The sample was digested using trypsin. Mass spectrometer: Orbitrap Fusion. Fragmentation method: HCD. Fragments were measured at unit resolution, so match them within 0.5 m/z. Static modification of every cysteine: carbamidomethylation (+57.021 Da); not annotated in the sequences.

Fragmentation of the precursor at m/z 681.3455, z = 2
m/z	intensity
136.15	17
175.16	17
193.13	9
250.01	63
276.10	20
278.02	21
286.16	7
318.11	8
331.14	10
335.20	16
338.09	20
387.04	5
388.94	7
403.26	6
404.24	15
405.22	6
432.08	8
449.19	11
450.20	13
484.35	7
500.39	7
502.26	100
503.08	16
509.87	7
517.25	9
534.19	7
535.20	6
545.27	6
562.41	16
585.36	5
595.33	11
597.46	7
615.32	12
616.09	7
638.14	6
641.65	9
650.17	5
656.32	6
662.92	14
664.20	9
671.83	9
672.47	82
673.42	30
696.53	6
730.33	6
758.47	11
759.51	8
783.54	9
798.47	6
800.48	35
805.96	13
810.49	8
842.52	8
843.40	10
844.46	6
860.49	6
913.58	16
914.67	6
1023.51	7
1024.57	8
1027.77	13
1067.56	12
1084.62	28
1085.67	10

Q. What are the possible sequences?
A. NYGNLQGLPETR
Probability: 99%

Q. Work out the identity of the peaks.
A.
| m/z | ion |
|---|---|
| 175.16 | y1 |
| 276.10 | y2 |
| 502.26 | y4 |
| 615.32 | y5 |
| 800.48 | y7 |
| 913.58 | y8 |
| 1027.77 | y9 |
| 1084.62 | y10 |
| 278.02 | b2 |
| 335.20 | b3 |
| 449.19 | b4 |
| 562.41 | b5 |
| 860.49 | b8 |
| 484.35 | y4-H2O |
| 597.46 | y5-H2O |
| 783.54 | y7-NH3 |
| 1067.56 | y10-NH3 |
| 318.11 | b3-NH3 |
| 432.08 | b4-NH3 |
| 545.27 | b5-NH3 |
| 730.33 | b7-NH3 |
| 842.52 | b8-H2O |
| 843.40 | b8-NH3 |
| 250.01 | a2 |
| 136.15 | imm. Y |
| 503.08 | y4 13C |
| 844.46 | b8-NH3 13C |
| 914.67 | y8 13C |
| 1085.67 | y10 13C |

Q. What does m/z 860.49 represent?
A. The ion observed at m/z 860.49 is b8. It represents the first 8 residues (NYGNLQGL), charge 1+.

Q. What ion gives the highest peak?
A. The ion y4 accounts for m/z 502.26: the last 4 residues (PETR), charge 1+.

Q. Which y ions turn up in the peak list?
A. y1, y2, y4, y5, y7, y8, y9 and y10.